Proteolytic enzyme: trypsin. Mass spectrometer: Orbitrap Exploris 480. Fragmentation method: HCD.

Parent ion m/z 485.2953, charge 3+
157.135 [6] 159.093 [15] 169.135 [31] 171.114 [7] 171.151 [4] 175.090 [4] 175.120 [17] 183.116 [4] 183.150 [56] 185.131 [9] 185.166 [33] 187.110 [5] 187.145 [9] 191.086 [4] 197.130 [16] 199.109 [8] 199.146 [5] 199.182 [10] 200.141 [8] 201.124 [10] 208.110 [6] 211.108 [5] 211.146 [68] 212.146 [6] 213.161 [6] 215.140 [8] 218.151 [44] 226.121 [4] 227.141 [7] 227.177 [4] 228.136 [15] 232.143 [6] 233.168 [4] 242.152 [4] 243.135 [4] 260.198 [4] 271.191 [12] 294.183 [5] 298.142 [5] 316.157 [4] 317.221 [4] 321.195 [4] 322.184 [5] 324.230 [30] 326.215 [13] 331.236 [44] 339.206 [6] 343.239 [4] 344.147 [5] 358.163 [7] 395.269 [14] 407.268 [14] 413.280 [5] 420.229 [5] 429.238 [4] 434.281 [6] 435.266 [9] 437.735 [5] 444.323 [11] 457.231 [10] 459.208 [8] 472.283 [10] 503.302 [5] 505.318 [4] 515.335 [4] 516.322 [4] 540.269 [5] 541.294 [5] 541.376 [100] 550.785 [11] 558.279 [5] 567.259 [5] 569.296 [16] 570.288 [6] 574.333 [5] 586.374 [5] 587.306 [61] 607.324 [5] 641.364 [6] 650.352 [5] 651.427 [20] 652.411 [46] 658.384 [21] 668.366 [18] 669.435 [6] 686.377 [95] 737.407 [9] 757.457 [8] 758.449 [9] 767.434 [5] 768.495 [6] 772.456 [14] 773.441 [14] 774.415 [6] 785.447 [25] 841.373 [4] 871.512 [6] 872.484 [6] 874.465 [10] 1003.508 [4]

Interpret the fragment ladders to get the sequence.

The 3+ precursor ion, m/z 485.2953, has neutral mass 1452.864 Da.

y series | from C-terminus | start H2O + H+ (19.018):
y2 218.151: +199.133 = perhaps A + K (order unknown)
y3 331.236: +113.085 = L/I
y4 444.323: +113.087 = L/I
y5 541.376: +97.053 = P
y6 669.435: +128.059 = Q
Last y ion to whole peptide (MH+): 784.44 = a gap of unknown composition

b series, N-terminal end first, starting from the mass of a proton (1.007):
b 343.239: +342.232 = a gap of unknown composition
b 472.283: +129.044 = E
b 587.306: +115.023 = D
b 686.377: +99.071 = V
b 785.447: +99.070 = V

Partial sequence: (342.232 Da)EDVVQPLL(199.133 Da). I and L are not distinguished.

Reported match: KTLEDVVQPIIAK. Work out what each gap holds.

- KTL: calculated 342.227, observed 342.232
- AK: calculated 199.132, observed 199.133
Its calculated mass is 1452.855 Da, and the precursor gives 1452.864.

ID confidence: 0.99
Labelled peaks:
* 218.151 = y2
* 331.236 = y3
* 444.323 = y4
* 541.376 = y5
* 271.191 = y5++
* 669.435 = y6
* 343.239 = b3
* 472.283 = b4
* 587.306 = b5
* 686.377 = b6
* 785.447 = b7
* 200.141 = y2-H2O
* 201.124 = y2-NH3
* 652.411 = y6-NH3
* 569.296 = b5-H2O
* 668.366 = b6-H2O
* 767.434 = b7-H2O
* 658.384 = a6
* 157.135 = int. IA-CO
* 171.151 = int. VV-CO
* 183.150 = int. PI-CO
* 185.131 = int. IA
* 187.145 = int. TL-CO
* 197.130 = int. TL-H2O
* 199.146 = int. VV
* 199.182 = int. II-CO
* 211.146 = int. PI
* 215.140 = int. TL
* 226.121 = int. QP
* 227.177 = int. II
* 228.136 = int. VQ
* 243.135 = int. LE
* 324.230 = int. PII
* 339.206 = int. QPI
* 344.147 = int. EDV
* 358.163 = int. LED
* 395.269 = int. PIIA
* 457.231 = int. LEDV
* 212.146 = int. PI 13C
Probably mixed in: VIGSPEHYAWGIK, charge 3, m/z 486.26; its peaks: b2 213.161, y2 260.198, y3 317.221, y4 503.302, y6 737.407, y7 874.465, y8 1003.508